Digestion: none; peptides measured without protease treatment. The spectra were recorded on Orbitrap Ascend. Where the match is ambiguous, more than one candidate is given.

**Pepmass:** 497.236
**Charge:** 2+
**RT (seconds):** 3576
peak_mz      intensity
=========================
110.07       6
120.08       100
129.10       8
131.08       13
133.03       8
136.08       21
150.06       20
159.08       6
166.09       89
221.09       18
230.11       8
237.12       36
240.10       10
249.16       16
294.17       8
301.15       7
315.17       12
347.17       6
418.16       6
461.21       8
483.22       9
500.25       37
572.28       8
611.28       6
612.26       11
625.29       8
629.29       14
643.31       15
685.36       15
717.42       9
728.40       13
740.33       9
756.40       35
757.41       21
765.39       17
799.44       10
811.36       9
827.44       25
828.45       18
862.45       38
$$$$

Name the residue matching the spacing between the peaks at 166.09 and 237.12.
The gap equals 71.03 and corresponds to alanine (A), which has a residue mass of 71.04.

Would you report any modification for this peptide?
No, there is none to report.

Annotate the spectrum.
ion	m/z
y1	166.09
y2	237.12
b5	500.25
b6	629.29
y3-H2O	347.17
b5-NH3	483.22
b6-H2O	611.28
b6-NH3	612.26
b7-NH3	740.33
b8-NH3	811.36
int(TNV)	315.17
immonium F	120.08

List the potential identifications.
NATNVEQAF
Match probability: 99%

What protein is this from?
Ras-related protein Rab-1B (RAB1B, Q9H0U4), residues 154 to 162 (shared; other genes: 1).

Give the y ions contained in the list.
y1 and y2.